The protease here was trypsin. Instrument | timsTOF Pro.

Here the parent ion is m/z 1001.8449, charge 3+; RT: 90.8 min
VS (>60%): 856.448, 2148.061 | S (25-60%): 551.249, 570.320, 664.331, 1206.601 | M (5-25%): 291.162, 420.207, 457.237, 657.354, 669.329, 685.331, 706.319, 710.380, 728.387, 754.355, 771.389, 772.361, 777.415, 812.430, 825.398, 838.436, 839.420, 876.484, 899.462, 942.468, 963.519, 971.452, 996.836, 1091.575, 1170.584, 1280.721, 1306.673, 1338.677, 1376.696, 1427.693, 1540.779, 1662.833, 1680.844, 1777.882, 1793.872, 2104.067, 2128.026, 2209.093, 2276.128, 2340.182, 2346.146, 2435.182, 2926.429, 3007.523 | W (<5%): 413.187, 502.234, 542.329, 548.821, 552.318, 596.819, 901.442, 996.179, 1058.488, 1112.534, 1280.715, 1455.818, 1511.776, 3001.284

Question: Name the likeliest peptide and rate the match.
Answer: {"NTLQLSAQPGSLC[Carbamidomethyl]GLSAVDQSVLIMESGK": "very high"}

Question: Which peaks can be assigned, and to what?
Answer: 291.16 [y3], 420.21 [y4], 457.24 [b4], 542.33 [a5], 551.25 [y5], 552.32 [b5-H2O], 570.32 [b5], 657.35 [b6], 664.33 [y6], 710.38 [b7-H2O], 728.39 [b7], 777.42 [y7], 838.44 [b8-H2O], 839.42 [b8-NH3], 856.45 [b8], 876.48 [y8], 963.52 [y9], 1091.58 [y10], 1206.60 [y11], 1376.70 [y13], 1427.69 [b14], 1540.78 [b15], 1680.84 [b17-H2O], 1793.87 [y17], 2128.03 [b21], 2148.06 [y21], 2209.09 [b22-H2O], 2276.13 [y22], 2340.18 [b23]

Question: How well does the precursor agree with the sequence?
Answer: The computed m/z is 1001.8424; the error is therefore +2.5 ppm.